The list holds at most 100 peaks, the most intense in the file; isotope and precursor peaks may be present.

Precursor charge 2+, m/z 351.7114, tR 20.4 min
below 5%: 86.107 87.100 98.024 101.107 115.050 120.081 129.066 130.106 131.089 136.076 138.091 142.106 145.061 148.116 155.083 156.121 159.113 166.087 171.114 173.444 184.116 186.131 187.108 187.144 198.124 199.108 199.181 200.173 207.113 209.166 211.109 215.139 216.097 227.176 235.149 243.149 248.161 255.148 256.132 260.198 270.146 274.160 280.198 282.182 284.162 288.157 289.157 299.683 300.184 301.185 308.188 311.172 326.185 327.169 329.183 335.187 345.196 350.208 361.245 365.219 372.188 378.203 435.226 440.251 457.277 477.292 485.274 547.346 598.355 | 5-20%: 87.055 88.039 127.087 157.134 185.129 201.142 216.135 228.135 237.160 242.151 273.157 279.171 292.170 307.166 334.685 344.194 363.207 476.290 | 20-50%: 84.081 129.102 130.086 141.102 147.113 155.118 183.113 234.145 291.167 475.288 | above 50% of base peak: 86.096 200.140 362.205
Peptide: NILAGSK
Confidence in the match: very strong, 99%
Calculated monoisotopic mass: 701.4072 Da; Precursor mass error: +1.5 ppm; Intensity explained: 70%; Backbone bonds with an ion: 5 of 6; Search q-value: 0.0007; Source protein: Histidine ammonia-lyase 1 (hutH1, Q8RFC2); Position in protein: 264-270; Organism: Fusobacterium nucleatum; Observed mass: 701.408 Da; Residues the ladder does not order: N1-I2
Ion assignments: immonium K-NH3 (84.081); immonium L/I (86.096); a1 (87.055); immonium L/I+i (87.100); immonium K (101.107); int AG (129.066); y1-H2O (129.102); y1-NH3 (130.086); y1-H2O+i (130.106); y1-NH3+i (131.089); int GS (145.061); y1 (147.113); y1+i (148.116); int LA-CO (157.134); int LA (185.129); int LA+i (186.131); int IL-CO (199.181); a2 (200.140); a2+i (201.142); b2-NH3 (211.109); int AGS (216.097); y2-H2O (216.135); int IL (227.176); b2 (228.135); y2 (234.145); y2+i (235.149); int LAG (242.151); y3-H2O (273.157); y3-H2O+i (274.160); y3 (291.167); y3+i (292.170); int LAGS (329.183); y4-H2O (344.194); y4-H2O+i (345.196); y4 (362.205); y4+i (363.207); y5-H2O (457.277); y5 (475.288); y5+i (476.290); y5+2i (477.292)

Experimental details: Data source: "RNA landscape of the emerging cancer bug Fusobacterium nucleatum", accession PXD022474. The sample analysed here came from Fusobacterium nucleatum subsp. nucleatum ATCC 23726. The study maps the RNA landscape of Fusobacterium nucleatum and tests the regulatory sRNA FoxI by proteomics. Total protein or outer membrane fractions were analysed from bacteria carrying an empty vector, a FoxI overexpression plasmid, or a plasmid expressing the mutant FoxI-3C, with a gel region of interest analysed. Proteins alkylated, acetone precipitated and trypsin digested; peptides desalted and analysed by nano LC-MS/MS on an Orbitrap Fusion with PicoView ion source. Conditions of this sample: strain: ATCC 23726. Proteins were proteolysed with trypsin. The fragmentation method was HCD, and the measurements were made on Orbitrap Fusion.